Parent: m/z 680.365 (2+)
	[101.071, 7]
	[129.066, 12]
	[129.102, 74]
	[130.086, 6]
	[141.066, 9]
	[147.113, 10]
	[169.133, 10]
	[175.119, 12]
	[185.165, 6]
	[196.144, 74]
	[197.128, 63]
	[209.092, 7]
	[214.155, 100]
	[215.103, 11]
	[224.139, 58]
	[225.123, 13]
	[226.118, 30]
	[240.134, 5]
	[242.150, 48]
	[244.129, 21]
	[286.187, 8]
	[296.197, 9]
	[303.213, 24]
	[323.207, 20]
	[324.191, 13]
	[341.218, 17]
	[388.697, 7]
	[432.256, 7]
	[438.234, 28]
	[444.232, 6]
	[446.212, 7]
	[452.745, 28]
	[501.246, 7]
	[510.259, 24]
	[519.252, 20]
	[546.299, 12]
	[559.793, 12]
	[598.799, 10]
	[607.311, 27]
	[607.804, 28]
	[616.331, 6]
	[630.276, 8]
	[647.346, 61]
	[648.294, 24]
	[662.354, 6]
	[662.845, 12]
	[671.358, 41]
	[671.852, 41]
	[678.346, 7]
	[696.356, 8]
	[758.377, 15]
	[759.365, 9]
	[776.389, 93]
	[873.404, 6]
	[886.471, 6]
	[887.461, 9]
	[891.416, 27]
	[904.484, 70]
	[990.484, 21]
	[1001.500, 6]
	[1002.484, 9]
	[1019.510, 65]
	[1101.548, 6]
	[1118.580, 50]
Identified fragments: y_1 (147.113); y_2 (303.213); y_3 (432.256); y_4 (546.299); y_5 (647.346); y_6 (776.389); y_6^2 (388.697); y_7 (904.484); y_7^2 (452.745); y_8 (1019.510); y_8^2 (510.259); y_9 (1118.580); y_9^2 (559.793); y_10^2 (616.331); b_2 (242.150); b_3 (341.218); b_10^2 (607.311); y_1-H2O (129.102); y_1-NH3 (130.086); y_2-NH3 (286.187); y_6-H2O (758.377); y_6-NH3 (759.365); y_7-H2O (886.471); y_7-NH3 (887.461); y_7-NH3^2 (444.232); y_8-H2O (1001.500); y_8-NH3 (1002.484); y_9-NH3 (1101.548); b_2-H2O (224.139); b_2-NH3 (225.123); b_3-H2O (323.207); b_3-NH3 (324.191); b_4-H2O (438.234); b_6-NH3 (696.356); b_10-NH3^2 (598.799); a_1 (101.071); a_2 (214.155); prec-H2O^2 (671.358); prec-NH3^2 (671.852); int(VD) (215.103); int(DK) (244.129)
Candidate peptides:
1. QLVDKETNERK	confident
Elemental formula: C56H98N18O21
Explained intensity: 72%
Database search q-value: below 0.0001
Organism: Mus musculus

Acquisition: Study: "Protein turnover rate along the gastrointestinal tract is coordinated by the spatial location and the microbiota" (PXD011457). The analysed material came from Mus musculus. Experimental condition: fraction: SAX fraction pH 11. Peptides were generated by digestion with trypsin. Which fragmentation method? HCD.